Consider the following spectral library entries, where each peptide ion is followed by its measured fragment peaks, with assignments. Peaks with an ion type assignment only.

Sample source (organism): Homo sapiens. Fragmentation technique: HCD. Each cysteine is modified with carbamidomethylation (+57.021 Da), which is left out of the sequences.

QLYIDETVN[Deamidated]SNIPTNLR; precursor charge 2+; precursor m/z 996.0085
- 136.076[32] <imm(Y)>
- 175.118[7] <y1>
- 214.155[33] <a2>
- 224.139[15] <b2-18>
- 242.150[47] <b2>
- 387.203[15] <b3-18>
- 388.187[16] <b3-17>
- 392.180[8] <int YID>
- 405.214[47] <b3>
- 501.272[8] <b4-17>
- 600.346[100] <y5>
- 616.305[6] <b5-17>
- 827.476[5] <y7>
- 914.499[29] <y8>
- 944.465[6] <b8-18>
- 987.491[22] <precursor-17^2+>
- 1029.544[63] <y9>
- 1128.607[27] <y10>
- 1229.632[24] <y11>
- 1358.668[22] <y12>
- 1473.709[38] <y13>
- 1586.776[8] <y14>
- 1587.772[16] <y14 13C>
- 1749.844[8] <y15>
Assignment confidence: firm

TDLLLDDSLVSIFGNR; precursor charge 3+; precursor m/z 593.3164
- 120.081[24] <imm(F)>
- 158.092[4] <y1-17>
- 173.128[21] <int SL-28>
- 175.119[19] <y1>
- 189.088[5] <a2>
- 199.180[7] <int LL-28>
- 201.123[18] <int SL>
- 217.082[30] <b2>
- 227.175[7] <int LL>
- 272.137[4] <y2-17>
- 329.156[6] <y3-17>
- 330.165[43] <b3>
- 342.202[6] <int DLL>
- 346.184[35] <y3>
- 443.252[23] <b4>
- 476.223[18] <y4-17>
- 493.253[95] <y4>
- 556.330[5] <b5>
- 606.341[27] <y5>
- 676.336[6] <y6-17>
- 693.370[100] <y6>
- 792.436[42] <y7>
- 873.423[7] <b8>
- 905.509[4] <y8>
Assignment confidence: firm

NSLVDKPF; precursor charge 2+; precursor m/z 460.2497
- 120.081[12] <imm(F)>
- 173.129[16] <int SL-28>
- 174.088[36] <a2>
- 184.072[7] <b2-18>
- 201.124[9] <int SL>
- 202.083[49] <b2>
- 244.130[31] <int DK>
- 263.140[68] <y2>
- 287.172[8] <a3>
- 297.157[26] <b3-18>
- 298.138[14] <b3-17>
- 315.167[58] <b3>
- 328.189[7] <int LVD>
- 343.199[12] <int VDK>
- 391.236[17] <y3>
- 414.236[5] <b4>
- 456.283[11] <int LVDK>
- 506.263[53] <y4>
- 587.322[7] <y5-18>
- 605.331[100] <y5>
- 718.416[41] <y6>
Assignment confidence: firm

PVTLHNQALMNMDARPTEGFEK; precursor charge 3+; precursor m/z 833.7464
- 110.072[20] <imm(H)>
- 129.103[33] <y1-18>
- 130.087[26] <y1-17>
- 147.114[39] <y1>
- 169.134[56] <a2>
- 197.129[44] <b2>
- 258.145[38] <y2-18>
- 276.157[19] <y2>
- 280.166[30] <b3-18>
- 298.177[71] <b3>
- 393.250[24] <b4-18>
- 480.249[33] <y4>
- 517.767[100] <y9^2+>
- 548.319[30] <b5>
- 763.345[19] <y13^2+>
- 768.373[36] <y20^3+>
- 768.704[81] <y20^3+ 13C>
- 790.416[17] <b7>
- 807.385[31] <y7>
- 819.884[18] <y14^2+>
- 827.740[20] <precursor-18^3+>
- 828.078[35] <precursor-17^3+>
- 855.407[34] <y15^2+>
- 861.453[17] <b8>
- 919.440[23] <y16^2+>
- 976.456[57] <y17^2+>
- 1010.492[18] <b18^2+>
- 1034.518[36] <y9>
- 1044.991[90] <y18^2+>
- 1101.532[25] <y19^2+>
- 1152.051[28] <y20^2+>
- 1152.555[44] <y20^2+ 13C>
- 1177.073[29] <b21^2+>
- 1394.663[17] <y12>
- 1465.681[22] <b13>
Assignment confidence: firm

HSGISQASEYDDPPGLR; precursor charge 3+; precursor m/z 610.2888
- 136.076[26] <imm(Y)>
- 175.119[4] <y1>
- 199.072[9] <int SE-18>
- 217.083[6] <int SE>
- 225.100[2] <b2>
- 270.170[5] <y5^2+>
- 279.098[9] <int YD>
- 394.126[7] <int YDD>
- 395.206[11] <b4>
- 442.278[18] <y4>
- 464.227[2] <b5-18>
- 482.239[2] <b5>
- 539.332[100] <y5>
- 592.283[2] <b6-18>
- 654.362[8] <y6>
- 663.323[4] <b7-18>
- 681.333[17] <b7>
- 750.347[7] <b8-18>
- 768.364[7] <b8>
- 769.384[13] <y7>
- 879.398[5] <b9-18>
- 897.408[21] <b9>
- 932.449[10] <y8>
- 1061.488[4] <y9>
- 1290.517[2] <b12>
Assignment confidence: firm

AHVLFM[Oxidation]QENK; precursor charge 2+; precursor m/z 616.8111
- 129.103[26] <y1-18>
- 181.109[18] <a2>
- 209.104[100] <b2>
- 261.157[18] <y2>
- 308.172[61] <b3>
- 372.189[7] <y3-18>
- 390.202[7] <y3>
- 518.268[7] <y4>
- 549.292[8] <y9-64^2+>
- 581.294[9] <y9^2+>
- 812.368[9] <y6>
- 925.451[37] <y7>
- 960.517[26] <y8-64>
- 1024.522[37] <y8>
Assignment confidence: firm